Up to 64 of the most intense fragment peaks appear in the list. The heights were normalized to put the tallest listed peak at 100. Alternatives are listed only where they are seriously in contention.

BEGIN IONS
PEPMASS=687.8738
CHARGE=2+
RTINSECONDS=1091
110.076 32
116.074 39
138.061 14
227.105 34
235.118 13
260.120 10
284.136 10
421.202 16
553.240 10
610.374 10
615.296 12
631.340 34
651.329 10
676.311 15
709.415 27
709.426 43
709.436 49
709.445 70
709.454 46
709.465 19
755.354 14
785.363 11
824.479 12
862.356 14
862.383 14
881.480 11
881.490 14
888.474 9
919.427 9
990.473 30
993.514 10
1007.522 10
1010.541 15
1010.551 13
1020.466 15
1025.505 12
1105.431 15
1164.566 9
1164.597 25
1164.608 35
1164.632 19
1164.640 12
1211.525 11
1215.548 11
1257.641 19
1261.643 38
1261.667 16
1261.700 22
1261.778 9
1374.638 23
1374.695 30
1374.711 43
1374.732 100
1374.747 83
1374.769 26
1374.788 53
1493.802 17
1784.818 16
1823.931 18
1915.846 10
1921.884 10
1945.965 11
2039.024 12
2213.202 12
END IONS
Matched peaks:
709.44  y7
824.48  y8 +D
881.48  y9 +G
1010.54  y10 +E
1164.60  y12 +GP
1261.64  y13 +P
631.34  y13 2+
990.47  b10
1257.64  b13 +PVA
993.51  y10-NH3
1374.73  precursor
Best candidate: IPGPEGDPARPVAV
Posterior probability: 99%
Lower-ranked matches: none in contention
Mods: none | Chemical formula: C61H99N17O19 | Precursor error: +2.0 ppm | Bonds covered: 8 of 13 | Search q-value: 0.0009 | Source protein: Nuclear pore membrane glycoprotein 210 (NUP210, Q8TEM1) | Organism: Homo sapiens | Order not fixed by the main ion series: G3-P4, P8-R10, P11-A13

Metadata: This one is from Homo sapiens. Recorded for this sample: run type: fraction series; strain: IHW09100; material: HLA-homozygous B lymphoblastoid cells; medium: RPMI with 15% fetal bovine serum and sodium pyruvate; extract: HLA-DQ-bound peptides (SPVL3 antibody affinity eluate); fraction: RP-HPLC fraction 19. No protease digestion was performed before the peptides were measured. Run on TripleTOF 5600.